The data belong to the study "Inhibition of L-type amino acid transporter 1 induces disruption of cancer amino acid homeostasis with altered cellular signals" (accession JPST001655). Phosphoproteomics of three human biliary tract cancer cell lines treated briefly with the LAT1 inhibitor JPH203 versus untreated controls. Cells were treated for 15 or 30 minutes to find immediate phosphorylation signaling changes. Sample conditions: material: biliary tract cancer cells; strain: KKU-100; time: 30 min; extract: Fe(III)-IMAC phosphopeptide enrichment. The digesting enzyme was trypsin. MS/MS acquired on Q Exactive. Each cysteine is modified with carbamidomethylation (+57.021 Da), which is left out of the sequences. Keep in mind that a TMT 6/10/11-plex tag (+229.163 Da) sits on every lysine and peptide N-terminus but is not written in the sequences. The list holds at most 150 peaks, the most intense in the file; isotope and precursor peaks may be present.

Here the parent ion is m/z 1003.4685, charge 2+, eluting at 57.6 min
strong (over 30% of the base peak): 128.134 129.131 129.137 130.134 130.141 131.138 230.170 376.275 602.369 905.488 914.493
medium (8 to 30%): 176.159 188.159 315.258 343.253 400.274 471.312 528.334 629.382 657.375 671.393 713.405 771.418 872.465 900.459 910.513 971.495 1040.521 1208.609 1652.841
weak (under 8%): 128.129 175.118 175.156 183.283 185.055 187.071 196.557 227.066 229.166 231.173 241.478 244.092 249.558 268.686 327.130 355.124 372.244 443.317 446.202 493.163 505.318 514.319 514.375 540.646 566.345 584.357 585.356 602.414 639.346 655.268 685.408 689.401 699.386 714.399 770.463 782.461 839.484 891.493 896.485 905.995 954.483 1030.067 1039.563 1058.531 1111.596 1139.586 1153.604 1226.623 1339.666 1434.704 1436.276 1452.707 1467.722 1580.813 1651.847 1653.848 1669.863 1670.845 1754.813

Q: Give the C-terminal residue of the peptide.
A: That is lysine (K).

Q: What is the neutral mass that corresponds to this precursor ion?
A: M = (m/z − 1.00728) × 2 = 2004.922 Da.

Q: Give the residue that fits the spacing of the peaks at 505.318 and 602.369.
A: A difference of 97.051 is observed; it matches proline (P), residue mass 97.053.

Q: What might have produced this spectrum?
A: LGAGEGGEAS[+79.9663]VS[+79.9663]PEK
ID confidence: 99%

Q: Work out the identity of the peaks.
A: 128.129: reporter | 128.134: reporter | 129.131: reporter | 129.137: reporter | 130.134: reporter | 130.141: reporter | 131.138: reporter | 230.170: whole tag | 231.173: whole tag iso1 | 244.092: GEG internal | 315.258: a1 | 343.253: b1 | 376.275: y1 | 400.274: b2 | 443.317: a3 | 471.312: b3 | 505.318: y2 | 528.334: b4 | 584.357: y3-18 | 602.369: y3 | 629.382: a5 | 657.375: b5 | 671.393: y4-98 | 714.399: b6 | 770.463: y5-98 | 771.418: b7 | 872.465: a8 | 900.459: b8 | 954.483: precursor-98(2+) | 971.495: b9 | 1040.521: b10-98 | 1139.586: b11-98

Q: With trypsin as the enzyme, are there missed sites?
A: No, none.

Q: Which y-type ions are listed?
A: y1, y2 and y3.